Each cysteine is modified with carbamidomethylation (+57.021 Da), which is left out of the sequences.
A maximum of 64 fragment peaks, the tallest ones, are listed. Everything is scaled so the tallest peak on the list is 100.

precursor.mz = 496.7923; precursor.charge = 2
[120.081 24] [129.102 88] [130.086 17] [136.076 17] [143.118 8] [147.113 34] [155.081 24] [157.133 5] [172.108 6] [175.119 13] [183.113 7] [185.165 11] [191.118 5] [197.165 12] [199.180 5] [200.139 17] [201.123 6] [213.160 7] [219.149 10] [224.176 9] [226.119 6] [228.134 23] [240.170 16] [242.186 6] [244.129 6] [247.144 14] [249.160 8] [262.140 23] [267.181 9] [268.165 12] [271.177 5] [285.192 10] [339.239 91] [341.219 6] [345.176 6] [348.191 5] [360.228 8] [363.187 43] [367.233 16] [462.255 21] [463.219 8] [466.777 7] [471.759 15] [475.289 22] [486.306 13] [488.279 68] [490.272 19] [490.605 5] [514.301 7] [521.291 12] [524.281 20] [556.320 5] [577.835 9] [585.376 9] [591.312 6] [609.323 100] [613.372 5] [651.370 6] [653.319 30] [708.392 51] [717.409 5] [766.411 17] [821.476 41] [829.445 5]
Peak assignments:
147.113  y1
262.140  y2
363.187  y3
462.255  y4
609.323  y5
708.392  y6
821.476  y7
172.108  b1
285.192  b2
129.102  y1-H2O
130.086  y1-NH3
244.129  y2-H2O
345.176  y3-H2O
591.312  y5-H2O
267.181  b2-H2O
268.165  b2-NH3
367.233  b3-NH3
514.301  b4-NH3
613.372  b5-NH3
829.445  b7-NH3
488.279  precursor-NH3(2+)
183.113  internal VT-H2O
185.165  internal LV-CO
201.123  internal VT
213.160  internal LV
219.149  internal VF-CO
247.144  internal VF
348.191  internal FVT
360.228  internal LVF
463.219  internal FVTD
120.081  imm. F
Putative peptide: [+43.0058]-KLVFVTDK (0.90)
Molecular formula: C46H77N11O13
Theoretical neutral mass: 991.5702 Da
Error: -0.2 ppm
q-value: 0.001
Precursor neutral mass: 991.570 Da
Stretches of unproven order: none

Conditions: Fecal microbes isolated by differential centrifugation; triflic acid protein extraction, reduction, alkylation, trypsin digestion (or FP-probe streptavidin enrichment); C18 desalting; 4 h nano C18 gradient; Orbitrap Fusion DDA, MS1 120K, MS2 30K. Recorded for this sample: organism: human gut microbiota; material: fecal microbes (stool). The enzyme used for digestion was trypsin. The fragmentation method was HCD, and the measurements were made on Orbitrap Fusion.